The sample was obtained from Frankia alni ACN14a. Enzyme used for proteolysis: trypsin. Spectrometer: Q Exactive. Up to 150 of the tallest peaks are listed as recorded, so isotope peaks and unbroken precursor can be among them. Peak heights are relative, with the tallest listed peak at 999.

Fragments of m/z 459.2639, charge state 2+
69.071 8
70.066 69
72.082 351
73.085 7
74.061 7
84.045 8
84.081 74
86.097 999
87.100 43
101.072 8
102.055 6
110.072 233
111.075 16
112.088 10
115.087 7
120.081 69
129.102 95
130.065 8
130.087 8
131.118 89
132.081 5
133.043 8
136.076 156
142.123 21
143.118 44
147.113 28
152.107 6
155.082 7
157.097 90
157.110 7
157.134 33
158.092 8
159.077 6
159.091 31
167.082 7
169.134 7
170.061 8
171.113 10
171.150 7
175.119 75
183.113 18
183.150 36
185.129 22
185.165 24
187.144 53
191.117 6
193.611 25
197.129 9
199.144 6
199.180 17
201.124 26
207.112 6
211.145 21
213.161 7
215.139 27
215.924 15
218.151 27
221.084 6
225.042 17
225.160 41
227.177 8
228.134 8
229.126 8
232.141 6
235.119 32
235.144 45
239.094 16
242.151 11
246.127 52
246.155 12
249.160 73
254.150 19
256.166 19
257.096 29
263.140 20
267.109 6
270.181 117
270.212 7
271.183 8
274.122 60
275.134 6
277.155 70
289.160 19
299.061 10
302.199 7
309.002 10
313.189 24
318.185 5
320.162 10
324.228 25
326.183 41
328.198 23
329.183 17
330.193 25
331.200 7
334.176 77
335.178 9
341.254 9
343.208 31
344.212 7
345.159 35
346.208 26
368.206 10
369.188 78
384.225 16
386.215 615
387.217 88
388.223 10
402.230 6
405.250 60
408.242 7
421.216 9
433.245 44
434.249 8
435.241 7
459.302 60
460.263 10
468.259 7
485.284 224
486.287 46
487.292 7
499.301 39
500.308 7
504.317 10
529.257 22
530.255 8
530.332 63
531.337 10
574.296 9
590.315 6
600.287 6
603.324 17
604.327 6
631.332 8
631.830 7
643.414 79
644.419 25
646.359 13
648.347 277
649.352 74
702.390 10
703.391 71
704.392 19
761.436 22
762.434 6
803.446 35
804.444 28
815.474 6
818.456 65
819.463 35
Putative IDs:
1. VGLYVPGGR (prob. 99%)
PTMs: none
Precursor error: +0.2 ppm
Intensity explained: 65%
From protein: Histidinol dehydrogenase (hisD, Q0RFU6)
Explained peaks:
175.119	y1
232.141	y2
289.160	y3
386.215	y4
193.611	y4(2+)
485.284	y5
648.347	y6
761.436	y7
818.456	y8
157.097	b2
270.181	b3
433.245	b4
157.110	y1-18
158.092	y1-17
368.206	y4-18
369.188	y4-17
468.259	y5-17
129.102	a2
405.250	a4
143.118	GL-28 internal
155.082	PG internal
169.134	VP-28 internal
171.113	GL internal
197.129	VP internal
235.144	YV-28 internal
249.160	LY-28 internal
254.150	VPG internal
263.140	YV internal
277.155	LY internal
334.176	GLY internal
70.066	imm P
72.082	imm V
86.097	imm L/I
112.088	imm R-17
136.076	imm Y
73.085	imm V+i
87.100	imm L/I+i
271.183	b3+i
335.178	GLY internal+i
387.217	y4+i
388.223	y4+2i
434.249	b4+i
486.287	y5+i
487.292	y5+2i
649.352	y6+i
762.434	y7+i
819.463	y8+i
Looks chimeric with: IC[Carbamidomethyl]LALQAK, charge 2, m/z 458.77; its peaks: y1 147.113, y2 218.151, b2 274.122, y3 346.208, y5 530.332, y6 643.414, y7 803.446